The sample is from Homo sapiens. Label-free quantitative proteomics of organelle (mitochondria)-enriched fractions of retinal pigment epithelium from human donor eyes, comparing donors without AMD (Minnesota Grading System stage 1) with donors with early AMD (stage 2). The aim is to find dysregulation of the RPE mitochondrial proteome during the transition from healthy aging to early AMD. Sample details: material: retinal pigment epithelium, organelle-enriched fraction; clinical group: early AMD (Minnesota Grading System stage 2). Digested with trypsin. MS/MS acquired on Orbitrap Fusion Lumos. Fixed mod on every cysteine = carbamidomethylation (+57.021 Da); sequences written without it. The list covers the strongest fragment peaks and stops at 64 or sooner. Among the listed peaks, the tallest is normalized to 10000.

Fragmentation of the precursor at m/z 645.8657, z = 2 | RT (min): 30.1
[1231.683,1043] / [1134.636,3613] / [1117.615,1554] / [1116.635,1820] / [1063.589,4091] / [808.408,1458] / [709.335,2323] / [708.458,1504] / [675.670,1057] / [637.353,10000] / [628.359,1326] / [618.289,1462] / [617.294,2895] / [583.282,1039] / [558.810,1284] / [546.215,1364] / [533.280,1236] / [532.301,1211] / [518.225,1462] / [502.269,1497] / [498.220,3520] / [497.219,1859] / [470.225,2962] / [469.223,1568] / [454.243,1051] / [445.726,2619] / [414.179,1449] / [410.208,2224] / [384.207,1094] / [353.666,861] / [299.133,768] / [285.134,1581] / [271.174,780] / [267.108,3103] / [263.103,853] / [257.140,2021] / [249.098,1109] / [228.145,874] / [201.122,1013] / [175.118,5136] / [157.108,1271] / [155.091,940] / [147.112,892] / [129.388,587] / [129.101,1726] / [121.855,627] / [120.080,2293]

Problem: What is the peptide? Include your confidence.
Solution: RAPEEVHALLR [99%]

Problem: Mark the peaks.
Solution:
  157.108 y1-18
  175.118 y1
  228.145 b2
  271.174 y2-17
  410.208 b7^2
  445.726 b8^2
  454.243 b4
  502.269 b9^2
  532.301 y9^2
  558.810 b10^2
  583.282 b5
  637.353 prec-17^2
  708.458 y6
  1063.589 y9
  1116.635 b10
  1117.615 y10-17
  1134.636 y10

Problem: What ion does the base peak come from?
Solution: Identity of m/z 637.353: prec-17^2 - the whole peptide after loss of ammonia.